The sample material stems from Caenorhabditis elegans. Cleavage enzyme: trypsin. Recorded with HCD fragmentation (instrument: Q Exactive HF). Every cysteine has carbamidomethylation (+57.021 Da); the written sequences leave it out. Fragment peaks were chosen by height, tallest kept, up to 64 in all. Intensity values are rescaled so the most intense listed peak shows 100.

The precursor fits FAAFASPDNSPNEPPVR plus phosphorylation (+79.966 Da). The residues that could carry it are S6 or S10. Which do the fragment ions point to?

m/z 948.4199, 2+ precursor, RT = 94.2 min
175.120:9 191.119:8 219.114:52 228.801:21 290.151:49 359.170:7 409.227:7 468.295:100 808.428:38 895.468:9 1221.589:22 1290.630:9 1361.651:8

The signal assigned to y8+ at 895.468 and y11+ at 1221.589 is compatible with S6 and not with S10. So it is S6: FAAFAS(ph)PDNSPNEPPVR.

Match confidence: near certain
Fragment matches: 175.120 (y1+ +R), 468.295 (y4+ +PPV), 808.428 (y7+ +PNE), 895.468 (y8+ +S), 1221.589 (y11+ +PDN), 219.114 (b2+ +FA), 290.151 (b3+ +A), 1361.651 (y13-H3PO4+), 191.119 (a2+)